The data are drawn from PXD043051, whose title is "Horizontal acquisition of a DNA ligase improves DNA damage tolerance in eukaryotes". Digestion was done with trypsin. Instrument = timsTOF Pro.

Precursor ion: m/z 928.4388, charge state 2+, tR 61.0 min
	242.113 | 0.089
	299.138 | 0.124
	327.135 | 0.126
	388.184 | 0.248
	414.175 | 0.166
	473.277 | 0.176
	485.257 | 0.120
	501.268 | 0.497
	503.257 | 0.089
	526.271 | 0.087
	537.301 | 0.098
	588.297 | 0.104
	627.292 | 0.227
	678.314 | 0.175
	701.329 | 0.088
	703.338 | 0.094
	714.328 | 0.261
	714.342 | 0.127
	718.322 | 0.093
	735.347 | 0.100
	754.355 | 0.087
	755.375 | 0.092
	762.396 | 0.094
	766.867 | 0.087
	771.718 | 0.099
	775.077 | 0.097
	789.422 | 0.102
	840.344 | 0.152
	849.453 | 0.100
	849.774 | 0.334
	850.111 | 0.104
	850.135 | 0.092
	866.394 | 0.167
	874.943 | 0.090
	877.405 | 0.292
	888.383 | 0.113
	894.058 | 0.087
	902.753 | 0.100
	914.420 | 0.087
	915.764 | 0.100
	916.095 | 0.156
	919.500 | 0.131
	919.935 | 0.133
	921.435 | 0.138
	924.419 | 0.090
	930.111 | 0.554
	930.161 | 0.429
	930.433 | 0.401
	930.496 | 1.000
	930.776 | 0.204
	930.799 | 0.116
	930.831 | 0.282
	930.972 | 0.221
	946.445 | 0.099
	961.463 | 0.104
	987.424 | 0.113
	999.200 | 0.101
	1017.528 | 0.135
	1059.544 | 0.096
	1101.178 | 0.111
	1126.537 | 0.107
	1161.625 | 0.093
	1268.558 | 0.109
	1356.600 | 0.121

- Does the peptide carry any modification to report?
  Nope.

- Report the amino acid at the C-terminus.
  Lysine, symbol K.

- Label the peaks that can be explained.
  242.113 → b3-H2O
388.184 → b4
501.268 → b5
588.297 → b6
627.292 → y5
678.314 → y11++
703.338 → b7
714.328 → y6
866.394 → b8
877.405 → y7
919.935 → parent-NH3++
961.463 → b9-H2O
1268.558 → y10

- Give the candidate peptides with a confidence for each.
  TSAQISDYLYSTYTDK
Certainty: near certain